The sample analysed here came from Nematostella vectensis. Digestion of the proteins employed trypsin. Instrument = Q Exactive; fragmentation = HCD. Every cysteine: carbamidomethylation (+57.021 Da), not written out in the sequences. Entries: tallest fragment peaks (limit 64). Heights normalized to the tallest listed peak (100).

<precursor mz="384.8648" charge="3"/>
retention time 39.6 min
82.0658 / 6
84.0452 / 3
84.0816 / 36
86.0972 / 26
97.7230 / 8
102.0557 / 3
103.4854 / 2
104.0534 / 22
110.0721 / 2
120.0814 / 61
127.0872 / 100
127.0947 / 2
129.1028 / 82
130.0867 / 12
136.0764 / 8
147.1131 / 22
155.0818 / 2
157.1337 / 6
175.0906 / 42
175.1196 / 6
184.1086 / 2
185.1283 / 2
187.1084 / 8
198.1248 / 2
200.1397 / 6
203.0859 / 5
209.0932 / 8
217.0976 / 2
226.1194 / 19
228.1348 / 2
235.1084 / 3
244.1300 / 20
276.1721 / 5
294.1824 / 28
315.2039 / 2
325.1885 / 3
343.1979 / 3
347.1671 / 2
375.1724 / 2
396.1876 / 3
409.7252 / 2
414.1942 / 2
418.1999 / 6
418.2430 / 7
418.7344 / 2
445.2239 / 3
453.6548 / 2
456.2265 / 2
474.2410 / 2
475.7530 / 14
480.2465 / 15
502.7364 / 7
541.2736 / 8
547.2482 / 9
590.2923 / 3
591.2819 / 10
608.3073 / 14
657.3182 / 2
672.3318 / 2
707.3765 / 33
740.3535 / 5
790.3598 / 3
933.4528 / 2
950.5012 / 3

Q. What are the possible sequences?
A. AMDKVQGEFK, probability 0.99

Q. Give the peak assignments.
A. 129.10 [y1-H2O+]; 120.08 [Imm-F]; 175.09 [a2+]; 84.08 [Imm-K-NH3]; 707.38 [y6+]; 294.18 [y2+]; 147.11 [y1+]; 104.05 [Imm-M]; 244.13 [DK internal]; 480.25 [y4+]; 475.75 [y8++]; 608.31 [y5+]; 130.09 [y1-NH3+]; 591.28 [y5-NH3+]; 541.27 [y9++]; 418.24 [y7++]; 200.14 [VQ-CO internal]; 276.17 [y2-H2O+]; 203.09 [b2+]; 343.20 [DKV internal]; 84.05 [Imm-E-H2O]; 102.06 [Imm-E]; 950.50 [y8+]; 590.29 [y5-H2O+]; 474.24 [MDKV internal]; 375.17 [MDK internal]; 228.13 [VQ internal]; 409.73 [y7-NH3++]

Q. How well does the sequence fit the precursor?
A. The error is +7.0 ppm relative to the theoretical m/z of 384.8621.

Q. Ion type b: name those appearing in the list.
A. b2.

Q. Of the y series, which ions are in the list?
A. y1, y2, y4, y5, y6, y7, y8 and y9.